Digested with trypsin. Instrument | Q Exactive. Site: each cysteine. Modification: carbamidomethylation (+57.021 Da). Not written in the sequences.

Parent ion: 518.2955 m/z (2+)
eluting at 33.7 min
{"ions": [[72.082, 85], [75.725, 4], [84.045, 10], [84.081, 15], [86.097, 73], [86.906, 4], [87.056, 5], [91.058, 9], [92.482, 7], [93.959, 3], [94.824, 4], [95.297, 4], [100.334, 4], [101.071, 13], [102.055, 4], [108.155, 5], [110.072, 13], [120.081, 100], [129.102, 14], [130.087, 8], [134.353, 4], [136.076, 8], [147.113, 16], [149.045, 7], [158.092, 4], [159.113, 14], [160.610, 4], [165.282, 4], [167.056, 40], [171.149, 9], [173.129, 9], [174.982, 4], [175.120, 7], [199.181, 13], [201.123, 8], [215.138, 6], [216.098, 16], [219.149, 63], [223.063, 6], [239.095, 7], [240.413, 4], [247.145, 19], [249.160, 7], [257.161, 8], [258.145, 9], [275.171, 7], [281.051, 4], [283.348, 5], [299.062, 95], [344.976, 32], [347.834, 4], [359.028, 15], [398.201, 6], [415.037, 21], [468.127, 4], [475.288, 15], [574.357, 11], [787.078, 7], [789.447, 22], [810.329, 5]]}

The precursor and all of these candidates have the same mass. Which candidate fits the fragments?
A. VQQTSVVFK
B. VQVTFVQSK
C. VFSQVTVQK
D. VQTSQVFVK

Answer: C

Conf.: 0.99
Fragment annotation:
imm. V 72.082
imm. Q-17 84.045
imm. K-17 84.081
imm. Q 101.071
imm. F 120.081
y1-18 129.102
y1-17 130.087
y1 147.113
a2 219.149
b2 247.145
y2-18 257.161
y2-17 258.145
y2 275.171
y4 475.288
y5 574.357
y7 789.447